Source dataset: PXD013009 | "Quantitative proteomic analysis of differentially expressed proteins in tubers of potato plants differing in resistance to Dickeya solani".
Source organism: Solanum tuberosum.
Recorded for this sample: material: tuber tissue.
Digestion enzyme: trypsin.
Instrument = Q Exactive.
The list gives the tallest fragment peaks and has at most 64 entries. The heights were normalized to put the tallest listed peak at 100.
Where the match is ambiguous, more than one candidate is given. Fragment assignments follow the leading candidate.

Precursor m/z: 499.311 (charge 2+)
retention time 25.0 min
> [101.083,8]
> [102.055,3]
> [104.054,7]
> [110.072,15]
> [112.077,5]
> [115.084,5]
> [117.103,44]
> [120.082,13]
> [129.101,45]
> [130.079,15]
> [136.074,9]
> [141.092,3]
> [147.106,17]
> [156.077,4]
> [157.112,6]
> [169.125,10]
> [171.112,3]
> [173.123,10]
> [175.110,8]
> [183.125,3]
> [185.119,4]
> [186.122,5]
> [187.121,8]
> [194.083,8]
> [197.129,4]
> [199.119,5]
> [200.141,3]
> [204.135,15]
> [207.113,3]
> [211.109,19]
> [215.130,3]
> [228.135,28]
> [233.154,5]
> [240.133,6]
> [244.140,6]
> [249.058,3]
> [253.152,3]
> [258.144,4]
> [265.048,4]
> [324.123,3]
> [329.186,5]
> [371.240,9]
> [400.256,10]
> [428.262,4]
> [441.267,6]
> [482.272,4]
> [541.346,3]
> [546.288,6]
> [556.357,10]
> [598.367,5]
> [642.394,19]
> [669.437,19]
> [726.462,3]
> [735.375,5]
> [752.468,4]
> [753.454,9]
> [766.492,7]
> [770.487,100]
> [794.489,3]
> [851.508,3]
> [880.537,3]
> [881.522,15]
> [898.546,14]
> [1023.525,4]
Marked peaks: 770.487: y7, 129.101: y1-H2O, 228.135: b2, 211.109: b2-NH3, 669.437: y6, 204.135: y2, 881.522: y8-NH3, 898.546: y8, 400.256: y4, 556.357: y5, 371.240: TIR internal, 753.454: y7-NH3, 766.492: a7, 441.267: y8-NH3 2+, 186.122: y2-H2O, 329.186: b3, 598.367: b5, 197.129: PV internal, 200.141: a2, 851.508: b8, 794.489: b7, 880.537: y8-H2O
Proposed sequence: VQTIRPVGK
Confidence: confident
PTMs: none | Elemental formula: C44H80N14O12 | Calculated monoisotopic mass: 996.6080 Da | Share of listed intensity explained: 53% | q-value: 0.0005 | Source protein: aspartate--tRNA ligase (KY290_025870, A0ABQ7UUU1) | Protein positions: 102-110 | Order taken from the database: P6-V7